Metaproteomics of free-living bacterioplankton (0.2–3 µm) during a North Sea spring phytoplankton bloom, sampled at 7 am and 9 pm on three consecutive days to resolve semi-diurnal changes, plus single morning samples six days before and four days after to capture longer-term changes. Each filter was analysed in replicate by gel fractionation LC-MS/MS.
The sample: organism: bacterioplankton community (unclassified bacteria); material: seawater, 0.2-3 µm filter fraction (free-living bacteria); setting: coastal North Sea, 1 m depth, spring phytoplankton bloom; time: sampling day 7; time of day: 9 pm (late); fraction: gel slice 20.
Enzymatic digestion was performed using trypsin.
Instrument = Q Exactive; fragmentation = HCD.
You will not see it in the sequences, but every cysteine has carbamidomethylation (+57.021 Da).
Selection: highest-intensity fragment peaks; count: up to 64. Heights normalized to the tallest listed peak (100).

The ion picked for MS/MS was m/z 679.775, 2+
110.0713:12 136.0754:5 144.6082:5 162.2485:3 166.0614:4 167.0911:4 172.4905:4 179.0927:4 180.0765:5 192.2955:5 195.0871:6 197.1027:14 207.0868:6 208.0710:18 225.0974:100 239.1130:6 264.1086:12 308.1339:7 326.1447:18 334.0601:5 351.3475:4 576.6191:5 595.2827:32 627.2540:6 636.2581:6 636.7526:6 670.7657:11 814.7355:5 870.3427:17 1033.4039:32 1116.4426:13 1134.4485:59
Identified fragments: 595.2827 = y4 | 870.3427 = y6 | 1033.4039 = y7 | 1134.4485 = y8 | 636.2581 = y9^2 | 225.0974 = b2 | 326.1447 = b3 | 1116.4426 = y8-H2O | 627.2540 = y9-H2O^2 | 207.0868 = b2-H2O | 308.1339 = b3-H2O | 197.1027 = a2 | 670.7657 = prec-H2O^2 | 239.1130 = int. HT | 110.0713 = imm(H) | 136.0754 = imm(Y)
Likeliest peptide: SHTYCDYRQE (0.99)
Mods: only the fixed ones | Calculated monoisotopic mass: 1357.5357 Da | Share of listed intensity explained: 78% | Neutral mass: 1357.535 Da